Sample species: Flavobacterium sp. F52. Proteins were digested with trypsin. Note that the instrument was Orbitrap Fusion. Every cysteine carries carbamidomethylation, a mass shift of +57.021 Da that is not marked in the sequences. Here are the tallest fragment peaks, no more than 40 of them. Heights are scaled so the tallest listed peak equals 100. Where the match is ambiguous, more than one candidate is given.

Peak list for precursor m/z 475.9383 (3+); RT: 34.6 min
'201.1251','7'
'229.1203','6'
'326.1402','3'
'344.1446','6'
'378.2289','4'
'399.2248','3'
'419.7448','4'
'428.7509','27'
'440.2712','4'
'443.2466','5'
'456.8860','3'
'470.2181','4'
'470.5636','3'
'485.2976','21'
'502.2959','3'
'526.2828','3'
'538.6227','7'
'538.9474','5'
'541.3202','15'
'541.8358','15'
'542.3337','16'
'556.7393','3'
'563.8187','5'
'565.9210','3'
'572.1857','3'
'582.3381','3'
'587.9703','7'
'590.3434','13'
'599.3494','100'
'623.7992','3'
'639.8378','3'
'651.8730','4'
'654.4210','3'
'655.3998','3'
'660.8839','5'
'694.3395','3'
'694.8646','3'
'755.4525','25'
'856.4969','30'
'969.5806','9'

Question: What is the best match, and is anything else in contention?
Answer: DIDILTTITHKR
Confidence: 99%

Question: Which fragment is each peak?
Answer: 599.35 -> y10++, 856.50 -> y7, 428.75 -> y7++, 755.45 -> y6, 485.30 -> y8++, 542.33 -> y9++ isotope, 541.32 -> y4, 541.84 -> y9++, 590.34 -> y10-H2O++, 969.58 -> y8, 201.13 -> a2, 344.14 -> b3, 229.12 -> b2, 443.25 -> int. DILT, 440.27 -> y3, 378.23 -> y6++, 419.74 -> y7-H2O++

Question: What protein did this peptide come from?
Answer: Universal stress protein family protein (BB050_03388, A0AAC9D4N4, Flavobacterium anhuiense), residues 237 to 248 (shared; other genes: 1).

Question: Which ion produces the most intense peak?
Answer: Assignment for m/z 599.3494: y10++, i.e. the last 10 residues (DILTTITHKR), charge 2+.